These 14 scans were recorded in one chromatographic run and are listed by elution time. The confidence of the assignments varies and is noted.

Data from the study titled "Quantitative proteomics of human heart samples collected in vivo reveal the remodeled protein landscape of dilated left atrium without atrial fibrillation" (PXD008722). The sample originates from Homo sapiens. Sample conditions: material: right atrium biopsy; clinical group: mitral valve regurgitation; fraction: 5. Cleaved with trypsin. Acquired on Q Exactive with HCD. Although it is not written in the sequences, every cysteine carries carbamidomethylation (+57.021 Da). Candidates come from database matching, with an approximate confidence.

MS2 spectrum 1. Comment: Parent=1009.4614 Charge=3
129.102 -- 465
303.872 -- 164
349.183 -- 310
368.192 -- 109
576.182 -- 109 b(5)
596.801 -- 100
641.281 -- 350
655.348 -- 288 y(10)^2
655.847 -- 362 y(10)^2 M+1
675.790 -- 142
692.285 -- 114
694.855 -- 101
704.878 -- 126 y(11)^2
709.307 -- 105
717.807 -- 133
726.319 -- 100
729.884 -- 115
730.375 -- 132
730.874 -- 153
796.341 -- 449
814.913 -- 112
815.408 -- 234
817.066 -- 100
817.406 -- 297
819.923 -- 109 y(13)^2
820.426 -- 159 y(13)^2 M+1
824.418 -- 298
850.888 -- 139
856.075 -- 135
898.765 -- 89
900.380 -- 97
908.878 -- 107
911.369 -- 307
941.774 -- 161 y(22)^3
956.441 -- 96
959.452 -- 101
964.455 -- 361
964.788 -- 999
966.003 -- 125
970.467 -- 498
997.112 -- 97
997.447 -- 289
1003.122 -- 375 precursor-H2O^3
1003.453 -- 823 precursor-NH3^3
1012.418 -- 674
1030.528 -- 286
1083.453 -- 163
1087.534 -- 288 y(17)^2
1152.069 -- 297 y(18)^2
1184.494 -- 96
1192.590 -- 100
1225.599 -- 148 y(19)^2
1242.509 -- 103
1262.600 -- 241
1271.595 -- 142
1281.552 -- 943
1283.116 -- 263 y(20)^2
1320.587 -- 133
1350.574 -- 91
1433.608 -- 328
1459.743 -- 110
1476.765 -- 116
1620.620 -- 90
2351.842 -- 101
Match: SDEEDFQ[Deamidated]DEYKTEVPHHHHHRVPR with an M+1 precursor, 85%; else none of these, 15%
Intensity explained: 24% | Bonds covered: 8 of 23 | Order taken from the database: S1-D2, D8-K11, T12-E13, P15-R24

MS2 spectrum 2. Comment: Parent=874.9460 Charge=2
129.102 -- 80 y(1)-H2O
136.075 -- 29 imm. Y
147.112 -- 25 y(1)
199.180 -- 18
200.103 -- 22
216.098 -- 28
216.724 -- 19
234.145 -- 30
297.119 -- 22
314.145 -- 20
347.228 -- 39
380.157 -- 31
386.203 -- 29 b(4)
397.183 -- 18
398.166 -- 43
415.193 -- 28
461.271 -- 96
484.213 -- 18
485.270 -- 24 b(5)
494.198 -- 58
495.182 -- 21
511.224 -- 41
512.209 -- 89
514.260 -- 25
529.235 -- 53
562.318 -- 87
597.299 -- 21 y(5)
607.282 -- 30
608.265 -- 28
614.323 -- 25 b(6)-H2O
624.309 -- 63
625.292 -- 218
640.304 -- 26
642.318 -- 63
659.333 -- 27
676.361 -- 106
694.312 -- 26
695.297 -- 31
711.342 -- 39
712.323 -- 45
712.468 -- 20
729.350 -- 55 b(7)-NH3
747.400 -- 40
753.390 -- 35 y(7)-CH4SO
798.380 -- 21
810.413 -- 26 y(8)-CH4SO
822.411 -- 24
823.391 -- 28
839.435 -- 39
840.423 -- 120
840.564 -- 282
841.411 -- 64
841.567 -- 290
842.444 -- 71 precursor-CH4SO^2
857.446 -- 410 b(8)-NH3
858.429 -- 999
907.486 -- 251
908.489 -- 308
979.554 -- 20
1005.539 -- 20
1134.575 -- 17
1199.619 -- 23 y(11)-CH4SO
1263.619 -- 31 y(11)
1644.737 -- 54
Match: AAKDVFNKGYGFGM[Oxidation]VK with an M+1 precursor, 35%; else none of these, 65%

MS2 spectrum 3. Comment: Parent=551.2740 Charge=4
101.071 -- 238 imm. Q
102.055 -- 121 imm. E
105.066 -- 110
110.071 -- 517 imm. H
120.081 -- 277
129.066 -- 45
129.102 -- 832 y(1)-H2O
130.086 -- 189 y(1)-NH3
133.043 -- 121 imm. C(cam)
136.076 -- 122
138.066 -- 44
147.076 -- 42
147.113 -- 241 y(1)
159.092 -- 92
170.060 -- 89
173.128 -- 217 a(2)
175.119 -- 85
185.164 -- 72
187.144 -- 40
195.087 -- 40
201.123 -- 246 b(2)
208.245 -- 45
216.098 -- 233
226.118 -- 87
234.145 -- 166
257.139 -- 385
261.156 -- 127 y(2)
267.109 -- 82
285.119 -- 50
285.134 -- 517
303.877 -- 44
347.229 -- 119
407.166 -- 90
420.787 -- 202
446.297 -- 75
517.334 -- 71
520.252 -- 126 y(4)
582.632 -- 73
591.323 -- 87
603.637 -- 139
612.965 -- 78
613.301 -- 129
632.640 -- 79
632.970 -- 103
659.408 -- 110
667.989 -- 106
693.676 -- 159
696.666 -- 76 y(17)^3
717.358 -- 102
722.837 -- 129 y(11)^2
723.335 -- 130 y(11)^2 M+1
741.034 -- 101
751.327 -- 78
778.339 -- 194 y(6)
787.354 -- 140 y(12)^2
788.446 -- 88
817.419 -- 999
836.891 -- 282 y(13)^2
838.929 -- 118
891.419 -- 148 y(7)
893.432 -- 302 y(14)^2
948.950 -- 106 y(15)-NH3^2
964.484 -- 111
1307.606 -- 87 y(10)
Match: LSSQLVEHCQKLEEQMNK with an M+1 precursor, 99%
Intensity explained: 44% | Bonds covered: 12 of 17 | Order taken from the database: S3-Q4, C9-K11, Q15-M16

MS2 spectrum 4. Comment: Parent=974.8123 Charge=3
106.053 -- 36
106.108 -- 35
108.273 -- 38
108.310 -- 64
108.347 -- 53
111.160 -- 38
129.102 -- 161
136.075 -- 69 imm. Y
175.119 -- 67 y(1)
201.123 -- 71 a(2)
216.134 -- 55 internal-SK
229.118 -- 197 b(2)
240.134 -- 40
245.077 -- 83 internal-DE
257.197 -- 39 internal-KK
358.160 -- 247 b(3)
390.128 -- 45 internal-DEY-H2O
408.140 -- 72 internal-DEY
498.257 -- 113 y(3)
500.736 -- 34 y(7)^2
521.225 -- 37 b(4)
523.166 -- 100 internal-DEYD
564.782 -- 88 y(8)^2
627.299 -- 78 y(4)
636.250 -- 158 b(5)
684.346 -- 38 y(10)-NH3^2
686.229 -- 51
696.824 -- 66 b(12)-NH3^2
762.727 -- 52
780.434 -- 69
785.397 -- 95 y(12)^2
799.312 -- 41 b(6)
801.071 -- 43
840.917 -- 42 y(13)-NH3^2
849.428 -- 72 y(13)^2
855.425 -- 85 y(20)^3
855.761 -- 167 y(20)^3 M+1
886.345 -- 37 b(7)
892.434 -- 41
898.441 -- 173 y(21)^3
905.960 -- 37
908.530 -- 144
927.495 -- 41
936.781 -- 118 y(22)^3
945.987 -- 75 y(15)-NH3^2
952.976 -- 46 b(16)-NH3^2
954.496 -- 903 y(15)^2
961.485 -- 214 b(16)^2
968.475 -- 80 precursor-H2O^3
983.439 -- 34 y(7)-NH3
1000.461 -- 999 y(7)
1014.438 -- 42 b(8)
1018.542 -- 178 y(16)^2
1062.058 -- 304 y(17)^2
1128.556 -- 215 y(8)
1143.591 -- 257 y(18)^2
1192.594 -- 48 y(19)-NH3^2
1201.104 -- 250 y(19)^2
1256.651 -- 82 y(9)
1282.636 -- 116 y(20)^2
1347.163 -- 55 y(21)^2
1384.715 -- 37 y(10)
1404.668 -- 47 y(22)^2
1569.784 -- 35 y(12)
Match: IDEYDYSKPIQGQQKKPFEEHWR with an M+1 precursor, 99%
Intensity explained: 87% | Bonds covered: 17 of 22 | Order taken from the database: P9-I10, G12-Q13, P17-E19, H21-W22

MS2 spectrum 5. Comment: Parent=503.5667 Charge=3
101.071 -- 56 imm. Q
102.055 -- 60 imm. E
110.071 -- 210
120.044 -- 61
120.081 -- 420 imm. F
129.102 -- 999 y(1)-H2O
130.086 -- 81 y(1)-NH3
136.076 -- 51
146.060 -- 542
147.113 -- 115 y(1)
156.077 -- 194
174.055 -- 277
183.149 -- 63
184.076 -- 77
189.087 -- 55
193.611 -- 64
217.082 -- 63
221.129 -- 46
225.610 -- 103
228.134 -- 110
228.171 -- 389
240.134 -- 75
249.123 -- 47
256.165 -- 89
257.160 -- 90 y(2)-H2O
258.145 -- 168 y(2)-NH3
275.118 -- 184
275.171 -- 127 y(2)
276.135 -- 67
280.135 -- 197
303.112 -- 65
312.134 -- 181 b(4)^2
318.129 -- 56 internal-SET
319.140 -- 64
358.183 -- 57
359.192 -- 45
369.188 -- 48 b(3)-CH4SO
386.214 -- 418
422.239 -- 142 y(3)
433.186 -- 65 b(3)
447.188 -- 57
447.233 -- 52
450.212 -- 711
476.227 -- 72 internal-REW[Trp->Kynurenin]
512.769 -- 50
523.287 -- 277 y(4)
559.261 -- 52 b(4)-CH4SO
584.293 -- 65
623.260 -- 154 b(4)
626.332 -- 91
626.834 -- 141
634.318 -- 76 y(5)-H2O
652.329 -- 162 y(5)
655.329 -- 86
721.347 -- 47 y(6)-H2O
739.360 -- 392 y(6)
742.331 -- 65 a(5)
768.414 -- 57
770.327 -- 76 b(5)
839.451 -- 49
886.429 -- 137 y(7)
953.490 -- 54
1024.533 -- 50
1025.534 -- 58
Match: M[Oxidation]REW[Trp->Kynurenin]FSETFQK, 90%
Intensity explained: 45% | Bonds covered: 8 of 10 | Order taken from the database: M1-E3

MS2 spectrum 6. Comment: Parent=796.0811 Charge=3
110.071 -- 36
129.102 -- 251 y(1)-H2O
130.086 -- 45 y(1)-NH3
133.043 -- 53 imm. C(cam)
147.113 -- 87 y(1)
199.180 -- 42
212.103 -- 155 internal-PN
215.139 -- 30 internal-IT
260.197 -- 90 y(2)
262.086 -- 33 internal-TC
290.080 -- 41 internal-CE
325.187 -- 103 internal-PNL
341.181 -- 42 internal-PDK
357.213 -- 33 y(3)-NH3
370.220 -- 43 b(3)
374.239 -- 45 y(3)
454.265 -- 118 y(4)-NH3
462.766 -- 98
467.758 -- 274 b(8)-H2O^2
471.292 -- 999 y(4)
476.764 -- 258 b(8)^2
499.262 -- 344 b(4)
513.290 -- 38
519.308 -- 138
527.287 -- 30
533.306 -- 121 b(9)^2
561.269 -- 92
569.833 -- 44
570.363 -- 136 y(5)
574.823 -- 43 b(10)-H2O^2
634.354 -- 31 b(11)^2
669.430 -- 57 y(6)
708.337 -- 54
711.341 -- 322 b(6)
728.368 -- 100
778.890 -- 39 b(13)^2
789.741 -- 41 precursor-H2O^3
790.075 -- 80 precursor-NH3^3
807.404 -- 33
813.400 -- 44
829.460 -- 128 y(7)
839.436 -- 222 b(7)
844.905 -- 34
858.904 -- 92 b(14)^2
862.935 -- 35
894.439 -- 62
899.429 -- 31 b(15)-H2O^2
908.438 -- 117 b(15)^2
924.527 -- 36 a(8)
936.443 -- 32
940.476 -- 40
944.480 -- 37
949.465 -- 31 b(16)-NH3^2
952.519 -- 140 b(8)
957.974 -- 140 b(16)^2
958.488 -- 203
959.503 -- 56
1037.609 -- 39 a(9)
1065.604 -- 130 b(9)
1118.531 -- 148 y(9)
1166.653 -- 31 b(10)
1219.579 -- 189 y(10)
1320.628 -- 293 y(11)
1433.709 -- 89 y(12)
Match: RVNEPDKLITTCECVVPNLK with an M+1 precursor, 99%
Intensity explained: 82% | Bonds covered: 15 of 19 | Order taken from the database: R1-N3, P5-D6, C12-E13

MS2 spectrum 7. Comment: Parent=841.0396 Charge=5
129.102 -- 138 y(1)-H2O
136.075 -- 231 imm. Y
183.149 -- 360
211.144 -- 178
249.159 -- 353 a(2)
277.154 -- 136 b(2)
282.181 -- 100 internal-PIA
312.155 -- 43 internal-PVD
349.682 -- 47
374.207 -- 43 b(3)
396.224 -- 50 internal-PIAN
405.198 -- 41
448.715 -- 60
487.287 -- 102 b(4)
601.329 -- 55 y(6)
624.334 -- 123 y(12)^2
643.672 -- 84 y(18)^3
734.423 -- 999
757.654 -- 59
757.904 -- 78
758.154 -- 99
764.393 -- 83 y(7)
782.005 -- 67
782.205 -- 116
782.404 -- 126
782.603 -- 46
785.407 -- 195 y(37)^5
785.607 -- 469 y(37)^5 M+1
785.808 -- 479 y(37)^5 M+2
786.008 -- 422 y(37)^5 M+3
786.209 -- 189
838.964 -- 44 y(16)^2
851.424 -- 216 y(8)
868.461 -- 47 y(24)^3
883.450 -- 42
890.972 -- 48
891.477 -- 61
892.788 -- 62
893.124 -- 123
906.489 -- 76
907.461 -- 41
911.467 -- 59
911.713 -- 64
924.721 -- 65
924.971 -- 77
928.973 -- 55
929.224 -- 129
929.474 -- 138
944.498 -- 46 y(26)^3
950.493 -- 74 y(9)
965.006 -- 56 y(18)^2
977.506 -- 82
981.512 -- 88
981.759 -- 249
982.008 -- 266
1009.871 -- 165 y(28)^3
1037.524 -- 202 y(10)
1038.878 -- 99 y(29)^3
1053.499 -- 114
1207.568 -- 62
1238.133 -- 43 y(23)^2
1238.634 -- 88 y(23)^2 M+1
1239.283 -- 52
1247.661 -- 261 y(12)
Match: LYPIANGNNQSPVDIKTSETKHDTSLKPISVSYNPATAK with an M+2 precursor, 80%; else LYPIAN[Deamidated]GNNQSPVDIKTSETKHDTSLKPISVSYNPATAK with an M+1 precursor, 5%; else none of these, 15%

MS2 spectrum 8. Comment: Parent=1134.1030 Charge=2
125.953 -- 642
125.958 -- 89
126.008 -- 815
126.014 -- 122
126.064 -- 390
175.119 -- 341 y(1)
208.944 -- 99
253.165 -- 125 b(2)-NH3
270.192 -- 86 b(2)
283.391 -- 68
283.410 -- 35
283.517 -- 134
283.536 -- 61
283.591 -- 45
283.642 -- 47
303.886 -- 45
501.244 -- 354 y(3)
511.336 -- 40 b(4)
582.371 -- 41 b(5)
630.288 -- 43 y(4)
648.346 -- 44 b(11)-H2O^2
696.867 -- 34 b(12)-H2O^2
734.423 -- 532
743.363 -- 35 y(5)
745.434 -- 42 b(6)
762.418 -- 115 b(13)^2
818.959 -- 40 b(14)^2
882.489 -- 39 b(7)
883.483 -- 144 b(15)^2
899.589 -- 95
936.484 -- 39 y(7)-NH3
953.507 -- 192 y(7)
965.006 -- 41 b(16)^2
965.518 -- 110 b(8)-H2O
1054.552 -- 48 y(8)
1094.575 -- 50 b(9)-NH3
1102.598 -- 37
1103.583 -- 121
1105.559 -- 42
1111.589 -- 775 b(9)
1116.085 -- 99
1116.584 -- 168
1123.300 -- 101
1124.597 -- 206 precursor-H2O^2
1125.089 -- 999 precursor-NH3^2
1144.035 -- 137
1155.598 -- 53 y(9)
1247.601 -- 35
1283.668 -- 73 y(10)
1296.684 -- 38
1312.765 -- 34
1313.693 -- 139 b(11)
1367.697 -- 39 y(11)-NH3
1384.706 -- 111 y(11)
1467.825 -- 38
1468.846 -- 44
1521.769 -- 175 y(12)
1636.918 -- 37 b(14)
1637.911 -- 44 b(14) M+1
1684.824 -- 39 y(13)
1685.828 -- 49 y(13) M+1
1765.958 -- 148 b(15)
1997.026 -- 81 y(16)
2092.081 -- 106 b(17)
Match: IRLQAYHTQTTPLIEYYR with an M+1 precursor, 99%
Intensity explained: 55% | Bonds covered: 14 of 17 | Order taken from the database: I1-R2, L3-Q4, P12-L13

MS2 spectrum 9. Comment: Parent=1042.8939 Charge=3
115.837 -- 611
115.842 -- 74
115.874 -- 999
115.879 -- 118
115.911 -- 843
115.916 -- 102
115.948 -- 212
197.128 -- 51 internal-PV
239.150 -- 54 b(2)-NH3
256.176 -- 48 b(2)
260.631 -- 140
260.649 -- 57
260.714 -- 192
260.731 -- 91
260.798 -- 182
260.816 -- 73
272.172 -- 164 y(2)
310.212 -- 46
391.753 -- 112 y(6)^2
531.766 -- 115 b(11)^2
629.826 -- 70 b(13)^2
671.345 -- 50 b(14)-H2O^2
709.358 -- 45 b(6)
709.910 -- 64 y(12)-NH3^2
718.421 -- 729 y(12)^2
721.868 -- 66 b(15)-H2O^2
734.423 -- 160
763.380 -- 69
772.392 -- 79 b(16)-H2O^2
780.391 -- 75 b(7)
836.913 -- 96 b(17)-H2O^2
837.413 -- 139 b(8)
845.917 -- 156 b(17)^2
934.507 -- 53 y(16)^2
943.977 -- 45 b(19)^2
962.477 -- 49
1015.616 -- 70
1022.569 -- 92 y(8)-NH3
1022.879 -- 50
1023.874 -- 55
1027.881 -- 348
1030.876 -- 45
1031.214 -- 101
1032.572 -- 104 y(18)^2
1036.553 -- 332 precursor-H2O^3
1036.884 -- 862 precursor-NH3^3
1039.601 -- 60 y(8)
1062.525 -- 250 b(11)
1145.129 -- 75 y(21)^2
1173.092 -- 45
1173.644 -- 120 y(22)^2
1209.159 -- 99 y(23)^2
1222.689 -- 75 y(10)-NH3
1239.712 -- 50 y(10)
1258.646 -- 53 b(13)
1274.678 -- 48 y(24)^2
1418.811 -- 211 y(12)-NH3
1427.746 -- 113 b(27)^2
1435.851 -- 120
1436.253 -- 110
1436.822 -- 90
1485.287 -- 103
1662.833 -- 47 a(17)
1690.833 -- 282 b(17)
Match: VRAHNMAGPGAPVTTTEPVTVQEILQRPR with an M+1 precursor, 90%
Intensity explained: 50% | Bonds covered: 12 of 28 | Order taken from the database: V1-R2, A3-N5, P9-A11, P12-V13, T14-E17, P18-V19, T20-V21, Q22-E23, I24-R27, P28-R29

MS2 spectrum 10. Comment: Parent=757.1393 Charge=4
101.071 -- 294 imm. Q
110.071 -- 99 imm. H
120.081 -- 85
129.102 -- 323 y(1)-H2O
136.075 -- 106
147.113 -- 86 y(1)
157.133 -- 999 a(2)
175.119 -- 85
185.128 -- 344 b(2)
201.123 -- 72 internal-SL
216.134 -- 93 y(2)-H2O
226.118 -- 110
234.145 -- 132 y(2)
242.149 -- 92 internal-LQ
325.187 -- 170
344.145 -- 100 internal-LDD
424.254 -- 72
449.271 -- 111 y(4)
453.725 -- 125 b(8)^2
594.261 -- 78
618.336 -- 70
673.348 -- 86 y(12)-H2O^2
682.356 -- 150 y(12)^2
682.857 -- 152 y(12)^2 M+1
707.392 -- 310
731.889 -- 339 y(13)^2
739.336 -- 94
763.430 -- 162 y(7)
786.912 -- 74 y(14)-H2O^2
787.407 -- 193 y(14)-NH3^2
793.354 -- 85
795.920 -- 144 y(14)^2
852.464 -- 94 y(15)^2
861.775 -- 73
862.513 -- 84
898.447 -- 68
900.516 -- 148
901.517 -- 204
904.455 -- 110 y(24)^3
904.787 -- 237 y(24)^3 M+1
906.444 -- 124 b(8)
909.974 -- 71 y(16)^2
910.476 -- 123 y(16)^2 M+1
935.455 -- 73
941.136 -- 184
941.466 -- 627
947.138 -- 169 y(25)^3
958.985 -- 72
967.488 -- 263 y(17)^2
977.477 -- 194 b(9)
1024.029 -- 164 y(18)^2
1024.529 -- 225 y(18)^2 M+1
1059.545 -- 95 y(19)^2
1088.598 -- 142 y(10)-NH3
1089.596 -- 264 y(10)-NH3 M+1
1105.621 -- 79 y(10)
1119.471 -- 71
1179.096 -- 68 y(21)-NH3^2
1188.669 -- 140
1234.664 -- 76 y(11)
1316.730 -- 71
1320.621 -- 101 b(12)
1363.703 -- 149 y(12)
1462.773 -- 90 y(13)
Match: ALQEAHQQALDDLQVEEDKVNSLSKSK with an M+2 precursor, 99%
Intensity explained: 69% | Bonds covered: 16 of 26 | Order taken from the database: A1-L2, E4-Q8, D18-V20, N21-L23, S24-K25

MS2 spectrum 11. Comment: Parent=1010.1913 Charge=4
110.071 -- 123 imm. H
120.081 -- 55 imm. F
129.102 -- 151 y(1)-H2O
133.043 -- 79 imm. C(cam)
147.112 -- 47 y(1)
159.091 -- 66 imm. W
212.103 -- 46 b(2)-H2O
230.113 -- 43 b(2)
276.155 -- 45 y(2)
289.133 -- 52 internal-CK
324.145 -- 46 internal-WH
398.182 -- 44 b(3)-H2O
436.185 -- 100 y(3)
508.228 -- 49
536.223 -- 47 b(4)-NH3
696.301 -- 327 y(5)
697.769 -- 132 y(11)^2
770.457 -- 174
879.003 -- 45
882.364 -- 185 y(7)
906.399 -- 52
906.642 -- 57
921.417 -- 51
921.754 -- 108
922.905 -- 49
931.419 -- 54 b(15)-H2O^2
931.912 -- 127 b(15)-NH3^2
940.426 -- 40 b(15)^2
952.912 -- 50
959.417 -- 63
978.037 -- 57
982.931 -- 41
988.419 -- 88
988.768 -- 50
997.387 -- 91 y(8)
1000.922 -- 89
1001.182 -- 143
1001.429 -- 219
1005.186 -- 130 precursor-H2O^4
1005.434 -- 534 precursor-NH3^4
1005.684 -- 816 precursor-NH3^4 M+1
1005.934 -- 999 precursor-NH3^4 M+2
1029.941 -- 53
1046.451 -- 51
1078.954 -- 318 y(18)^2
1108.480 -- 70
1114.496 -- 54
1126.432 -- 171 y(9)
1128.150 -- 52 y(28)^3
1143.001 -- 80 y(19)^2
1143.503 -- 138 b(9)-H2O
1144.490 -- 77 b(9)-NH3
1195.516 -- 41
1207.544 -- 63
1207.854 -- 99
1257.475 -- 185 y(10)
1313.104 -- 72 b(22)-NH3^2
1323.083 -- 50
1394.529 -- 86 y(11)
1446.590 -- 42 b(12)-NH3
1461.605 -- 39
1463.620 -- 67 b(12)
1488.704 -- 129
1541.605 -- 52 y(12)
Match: QTWHTTCFVCAACKKPFGNSLFHMEDGEPYCEK with an M+2 precursor, 99%
Intensity explained: 74% | Bonds covered: 15 of 32 | Order taken from the database: Q1-T2, W3-T5, T6-A12, C13-K14, P16-L21, G27-E28, P29-Y30

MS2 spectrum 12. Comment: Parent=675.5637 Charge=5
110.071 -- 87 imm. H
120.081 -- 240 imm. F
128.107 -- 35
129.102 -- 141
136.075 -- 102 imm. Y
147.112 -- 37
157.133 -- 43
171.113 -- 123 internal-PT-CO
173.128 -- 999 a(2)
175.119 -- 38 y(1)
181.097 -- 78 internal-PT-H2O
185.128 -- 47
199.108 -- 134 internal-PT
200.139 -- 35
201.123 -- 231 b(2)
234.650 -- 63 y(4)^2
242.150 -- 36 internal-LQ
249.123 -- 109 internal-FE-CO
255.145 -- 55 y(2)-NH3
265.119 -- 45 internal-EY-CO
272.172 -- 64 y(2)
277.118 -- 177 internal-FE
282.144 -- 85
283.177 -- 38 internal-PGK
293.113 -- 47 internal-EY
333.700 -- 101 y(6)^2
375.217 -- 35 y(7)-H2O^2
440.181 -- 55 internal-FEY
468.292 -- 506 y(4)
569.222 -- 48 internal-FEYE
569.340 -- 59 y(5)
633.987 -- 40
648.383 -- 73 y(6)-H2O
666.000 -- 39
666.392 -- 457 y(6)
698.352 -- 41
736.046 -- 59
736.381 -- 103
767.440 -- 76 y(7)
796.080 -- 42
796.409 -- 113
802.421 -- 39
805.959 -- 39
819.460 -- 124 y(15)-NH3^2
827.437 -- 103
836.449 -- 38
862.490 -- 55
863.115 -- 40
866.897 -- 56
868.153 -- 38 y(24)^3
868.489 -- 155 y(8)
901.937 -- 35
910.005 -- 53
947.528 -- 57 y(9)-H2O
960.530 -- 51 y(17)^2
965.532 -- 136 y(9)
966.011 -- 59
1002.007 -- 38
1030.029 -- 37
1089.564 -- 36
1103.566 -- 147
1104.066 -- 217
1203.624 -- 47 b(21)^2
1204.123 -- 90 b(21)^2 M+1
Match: SIFEYEPGKSSILQHERPPPLPTTPTPVPR with an M+3 precursor, 90%
Intensity explained: 72% | Bonds covered: 11 of 29 | Order taken from the database: S1-I2, F3-E6, P7-L13, Q14-L21, P27-V28

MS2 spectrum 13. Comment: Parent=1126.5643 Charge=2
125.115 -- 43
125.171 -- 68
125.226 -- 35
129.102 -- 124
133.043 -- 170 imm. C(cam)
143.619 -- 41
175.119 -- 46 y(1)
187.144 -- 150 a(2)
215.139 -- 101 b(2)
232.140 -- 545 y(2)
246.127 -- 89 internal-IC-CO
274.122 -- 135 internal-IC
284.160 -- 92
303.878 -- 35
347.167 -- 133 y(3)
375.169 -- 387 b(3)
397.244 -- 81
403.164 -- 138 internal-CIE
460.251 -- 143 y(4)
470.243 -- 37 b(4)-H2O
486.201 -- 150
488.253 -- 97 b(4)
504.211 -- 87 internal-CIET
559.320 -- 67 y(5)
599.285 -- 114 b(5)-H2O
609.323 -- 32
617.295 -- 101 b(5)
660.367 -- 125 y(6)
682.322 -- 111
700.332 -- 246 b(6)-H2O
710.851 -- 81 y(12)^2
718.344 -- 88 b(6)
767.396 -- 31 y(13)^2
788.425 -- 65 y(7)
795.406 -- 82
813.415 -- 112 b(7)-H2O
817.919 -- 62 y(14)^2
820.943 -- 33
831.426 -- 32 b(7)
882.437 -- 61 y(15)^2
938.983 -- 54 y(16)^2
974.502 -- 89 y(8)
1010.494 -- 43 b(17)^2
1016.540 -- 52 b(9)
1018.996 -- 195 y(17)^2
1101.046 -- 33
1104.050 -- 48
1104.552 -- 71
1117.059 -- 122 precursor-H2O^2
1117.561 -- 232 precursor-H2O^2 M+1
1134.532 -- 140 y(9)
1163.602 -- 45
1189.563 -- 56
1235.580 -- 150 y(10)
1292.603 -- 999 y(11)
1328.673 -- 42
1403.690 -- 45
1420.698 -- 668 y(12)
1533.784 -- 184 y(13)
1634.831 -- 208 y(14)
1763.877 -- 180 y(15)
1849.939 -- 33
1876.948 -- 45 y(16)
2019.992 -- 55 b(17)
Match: TICIETIKGTCWQTVIDGR with an M+1 precursor, 99%
Intensity explained: 84% | Bonds covered: 17 of 18 | Order taken from the database: T1-I2

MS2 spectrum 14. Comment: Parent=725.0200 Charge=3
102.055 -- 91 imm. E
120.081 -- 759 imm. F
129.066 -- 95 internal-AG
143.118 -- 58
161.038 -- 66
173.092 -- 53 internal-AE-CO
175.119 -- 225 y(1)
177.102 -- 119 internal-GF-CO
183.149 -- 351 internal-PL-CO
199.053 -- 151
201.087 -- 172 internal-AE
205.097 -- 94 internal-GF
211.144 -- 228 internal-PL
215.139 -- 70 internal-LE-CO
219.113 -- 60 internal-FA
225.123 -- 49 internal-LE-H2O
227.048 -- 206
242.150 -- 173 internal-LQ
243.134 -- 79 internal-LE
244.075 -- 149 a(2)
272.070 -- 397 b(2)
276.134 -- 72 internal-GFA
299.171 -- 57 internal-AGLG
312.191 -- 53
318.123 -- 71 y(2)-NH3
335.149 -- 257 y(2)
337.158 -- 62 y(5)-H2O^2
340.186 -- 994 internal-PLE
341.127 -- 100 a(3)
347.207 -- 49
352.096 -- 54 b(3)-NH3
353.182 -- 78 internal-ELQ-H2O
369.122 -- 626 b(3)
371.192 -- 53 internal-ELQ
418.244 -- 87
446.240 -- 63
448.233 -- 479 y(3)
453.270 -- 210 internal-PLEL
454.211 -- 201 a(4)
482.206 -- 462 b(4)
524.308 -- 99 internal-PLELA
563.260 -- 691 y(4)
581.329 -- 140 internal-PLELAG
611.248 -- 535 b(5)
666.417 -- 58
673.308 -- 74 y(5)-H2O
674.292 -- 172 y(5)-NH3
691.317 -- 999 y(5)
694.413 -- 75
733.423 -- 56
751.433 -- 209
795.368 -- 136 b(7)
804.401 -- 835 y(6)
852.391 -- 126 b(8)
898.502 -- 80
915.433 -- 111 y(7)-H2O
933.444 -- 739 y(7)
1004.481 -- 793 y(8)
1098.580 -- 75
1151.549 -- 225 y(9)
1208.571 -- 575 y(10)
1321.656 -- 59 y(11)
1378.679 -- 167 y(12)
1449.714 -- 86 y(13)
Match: CQ[Ammonia-loss]PLELAGLGFAELQDLCR, 75%; else none of these, 25%